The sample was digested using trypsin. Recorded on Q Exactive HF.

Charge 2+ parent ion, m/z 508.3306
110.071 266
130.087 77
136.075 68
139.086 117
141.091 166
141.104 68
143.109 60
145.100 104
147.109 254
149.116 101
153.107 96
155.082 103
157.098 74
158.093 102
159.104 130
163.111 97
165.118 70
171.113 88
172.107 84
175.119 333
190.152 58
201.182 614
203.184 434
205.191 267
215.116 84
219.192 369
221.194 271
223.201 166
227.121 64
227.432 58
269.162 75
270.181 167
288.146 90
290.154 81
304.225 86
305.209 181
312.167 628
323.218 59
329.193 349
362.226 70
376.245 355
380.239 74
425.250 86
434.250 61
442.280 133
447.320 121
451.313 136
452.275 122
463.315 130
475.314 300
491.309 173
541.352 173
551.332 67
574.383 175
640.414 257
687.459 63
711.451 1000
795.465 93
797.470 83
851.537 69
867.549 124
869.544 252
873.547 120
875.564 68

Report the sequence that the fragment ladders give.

Precursor m/z = 508.3306, charge = 2+, neutral mass = 1014.647 Da.

Reading from the C-terminal end, the y series starts at water plus a proton (19.018):
y1 175.119: +156.101 = R
y3 329.193: +154.074 = perhaps G + P (order unknown)
y4 442.280: +113.087 = L/I
y5 541.352: +99.072 = V
y6 640.414: +99.062 = V
MH+ exceeds the last y ion by 375.24, corresponding to A with the terminal +304.21

b ions read from the N-terminal end; the starting point is a proton (1.007):
b1 376.245: +375.238 = A with the terminal +304.21
b2 475.314: +99.069 = V
b3 574.383: +99.069 = V
b4 687.459: +113.076 = L/I
From the final b ion to the whole peptide (MH+ minus water): 310.18 = an unassigned stretch

That gives (+304.21)-AVVL(154.074 Da)R; these steps do not settle the rest. Read L as L or I.

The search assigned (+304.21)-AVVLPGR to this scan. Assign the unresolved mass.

PG accounts for the 154.074 gap (calc. 154.074).
The peptide's calculated mass is 1014.649 Da.

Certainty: 0.95
Peak labels:
- 158.093: y1-NH3
- 175.119: y1
- 215.116: y2-NH3
- 312.167: y3-NH3
- 329.193: y3
- 376.245: b1
- 425.250: y4-NH3
- 442.280: y4
- 447.320: a2
- 475.314: b2
- 541.352: y5
- 574.383: b3
- 640.414: y6
- 687.459: b4